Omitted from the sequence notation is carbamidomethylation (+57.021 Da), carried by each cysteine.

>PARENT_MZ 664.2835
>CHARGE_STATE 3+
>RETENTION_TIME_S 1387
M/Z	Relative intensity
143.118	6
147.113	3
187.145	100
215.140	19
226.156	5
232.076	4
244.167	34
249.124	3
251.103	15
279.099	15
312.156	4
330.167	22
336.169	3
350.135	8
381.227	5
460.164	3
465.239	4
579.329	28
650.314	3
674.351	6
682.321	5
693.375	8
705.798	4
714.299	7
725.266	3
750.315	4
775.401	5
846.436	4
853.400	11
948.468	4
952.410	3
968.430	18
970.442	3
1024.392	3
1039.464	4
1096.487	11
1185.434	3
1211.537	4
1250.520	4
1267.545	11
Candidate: TLDYACGNGADCNPTHPK (very high, 99%)
Elemental formula: C81H123N25O30S2 | Backbone bonds with an ion: 13 of 17 | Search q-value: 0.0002 | Precursor neutral mass: 1989.829 Da
Interpreted peaks: [(147.113, "y1"), (187.145, "a2"), (215.140, "b2"), (226.156, "y2-18"), (232.076, "int AC"), (244.167, "y2"), (251.103, "int DY-28"), (279.099, "int DY"), (312.156, "b3-18"), (330.167, "b3"), (336.169, "int PTH"), (350.135, "int DYA"), (381.227, "y3"), (579.329, "y5"), (693.375, "y6"), (714.299, "y13^2+"), (853.400, "y7"), (968.430, "y8"), (1039.464, "y9"), (1096.487, "y10"), (1250.520, "y12-17"), (1267.545, "y12")]

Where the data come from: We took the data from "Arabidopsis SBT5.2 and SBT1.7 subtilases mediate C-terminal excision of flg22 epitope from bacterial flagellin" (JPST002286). Conditions of this sample: organism: Arabidopsis thaliana; strain: Columbia; material: submerged culture medium; genotype: wild type; medium: B5 liquid medium with 1% sucrose; extract: Lys-C/trypsin digest. Proteins were cut into peptides with trypsin. Instrument: Q Exactive; fragmentation: HCD.